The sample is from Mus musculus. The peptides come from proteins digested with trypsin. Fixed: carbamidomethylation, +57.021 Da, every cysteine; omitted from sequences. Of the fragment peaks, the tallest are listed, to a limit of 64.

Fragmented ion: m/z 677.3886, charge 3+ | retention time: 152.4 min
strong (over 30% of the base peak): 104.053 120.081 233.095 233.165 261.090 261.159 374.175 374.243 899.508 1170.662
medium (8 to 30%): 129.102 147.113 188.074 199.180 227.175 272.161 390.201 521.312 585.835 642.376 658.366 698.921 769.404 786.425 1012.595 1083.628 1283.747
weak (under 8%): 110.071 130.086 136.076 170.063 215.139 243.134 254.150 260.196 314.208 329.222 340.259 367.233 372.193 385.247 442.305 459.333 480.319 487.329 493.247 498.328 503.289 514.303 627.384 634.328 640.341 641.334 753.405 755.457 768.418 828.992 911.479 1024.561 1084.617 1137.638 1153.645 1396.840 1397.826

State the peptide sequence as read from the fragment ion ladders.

Precursor m/z 677.3886, charge 3+, neutral mass 2029.144 Da.

We read the y series from the C-terminus, starting from water plus a proton (19.018):
y1 147.113: +128.095 = K
y2 260.196: +113.083 = L/I
y3 374.243: +114.047 = N
y4 521.312: +147.069 = F
y5 658.366: +137.054 = H
y6 786.425: +128.059 = Q
y7 899.508: +113.083 = L/I
y8 1012.595: +113.087 = L/I
y9 1083.628: +71.033 = A
y10 1170.662: +87.034 = S
y11 1283.747: +113.085 = L/I
y12 1396.840: +113.093 = L/I
From the last y ion to the whole peptide (MH+): 633.31 = an open gap

We read the b series from the N-terminus, starting from a proton (1.007):
b2 261.090: +260.083 = maybe E + M; order not shown
b3 374.175: +113.085 = L/I
b5 634.328: +260.153 = maybe F + L/I; order not shown

Sequence with mass gaps: [260.083]L[260.153]LLSALLQHFNLK. L = Leu or Ile.

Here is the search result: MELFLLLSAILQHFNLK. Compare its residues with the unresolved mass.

260.083 Da is ME, whose residues add up to 260.083.
260.153 Da is FL, whose residues add up to 260.152.
Whole peptide: calculated 2029.143 Da, measured 2029.144.

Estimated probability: 99%
Ions assigned:
m/z 261.090: b2
m/z 233.095: a2
m/z 261.159: y4 2+
m/z 374.243: y3
m/z 1170.662: y10
m/z 899.508: y7
m/z 374.175: b3
m/z 104.053: Imm-M
m/z 120.081: Imm-F
m/z 658.366: y5
m/z 227.175: int. LL
m/z 199.180: int. LL-CO
m/z 1283.747: y11
m/z 1012.595: y8
m/z 786.425: y6
m/z 1083.628: y9
m/z 585.835: y10 2+
m/z 147.113: y1
m/z 521.312: y4
m/z 129.102: y1-H2O
m/z 390.201: int. ELF
m/z 642.376: y11 2+
m/z 272.161: int. LSA
m/z 698.921: y12 2+
m/z 769.404: y6-NH3
m/z 243.134: int. EL
m/z 254.150: int. LSA-H2O
m/z 1396.840: y12
m/z 487.329: int. LFLL
m/z 755.457: y13 2+
m/z 260.196: y2
m/z 110.071: Imm-H
m/z 385.247: int. LLSA
m/z 130.086: y1-NH3
m/z 372.193: int. ELF-H2O
m/z 340.259: int. LLL
m/z 641.334: y5-NH3
m/z 215.139: int. EL-CO
m/z 503.289: int. ELFL
m/z 634.328: b5
m/z 1153.645: y10-NH3
m/z 314.208: int. LLS
m/z 828.992: y14 2+